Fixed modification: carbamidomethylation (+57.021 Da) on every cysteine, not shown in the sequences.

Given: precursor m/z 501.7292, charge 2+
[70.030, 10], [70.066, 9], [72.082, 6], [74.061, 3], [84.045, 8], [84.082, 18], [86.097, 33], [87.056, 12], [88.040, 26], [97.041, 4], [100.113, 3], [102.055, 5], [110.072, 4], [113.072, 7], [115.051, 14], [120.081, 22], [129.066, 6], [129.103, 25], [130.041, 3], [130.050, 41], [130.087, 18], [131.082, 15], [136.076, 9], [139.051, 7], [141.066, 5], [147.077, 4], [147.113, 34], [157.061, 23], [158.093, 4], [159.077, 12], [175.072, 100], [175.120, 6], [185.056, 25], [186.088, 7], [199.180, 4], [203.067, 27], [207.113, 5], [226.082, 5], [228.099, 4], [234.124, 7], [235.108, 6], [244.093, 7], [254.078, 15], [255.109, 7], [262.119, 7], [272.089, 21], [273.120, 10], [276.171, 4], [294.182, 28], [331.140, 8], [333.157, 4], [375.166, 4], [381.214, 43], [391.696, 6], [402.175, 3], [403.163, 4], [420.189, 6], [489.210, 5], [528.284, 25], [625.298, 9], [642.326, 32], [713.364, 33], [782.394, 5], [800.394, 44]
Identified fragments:
ion	m/z
y1	147.113
y2	294.182
y3	381.214
y4	528.284
y5	642.326
y6	713.364
y7	800.394
b2	203.067
y1-H2O	129.103
y1-NH3	130.087
y2-H2O	276.171
y5-NH3	625.298
y7-H2O 2+	391.696
b2-H2O	185.056
b3-H2O	272.089
a1	88.040
a2	175.072
int(SA-CO)	131.082
int(SA-H2O)	141.066
int(AN-CO)	158.093
int(SA)	159.077
int(AN)	186.088
int(FS-CO)	207.113
int(NF-CO)	234.124
int(FS)	235.108
int(SAN-H2O)	255.109
int(NF)	262.119
int(SAN)	273.120
int(ANF)	333.157
int(SANF)	420.189
immonium K-NH3	84.082
immonium N	87.056
immonium F	120.081
Putative peptide: DSSANFSFK, confident
Mods: none
Molecular formula: C44H63N11O16
Calculated monoisotopic mass: 1001.4454 Da
Backbone bonds with an ion: 7 of 8
Organism: Gibberella zeae
Residues the ladder does not order: D1-S2

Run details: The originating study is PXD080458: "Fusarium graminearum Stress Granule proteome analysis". The sample under study is from Fusarium graminearum. Conditions of this sample: extract: stress granule-enriched fraction. The proteins underwent trypsin digestion. The data come from Q Exactive.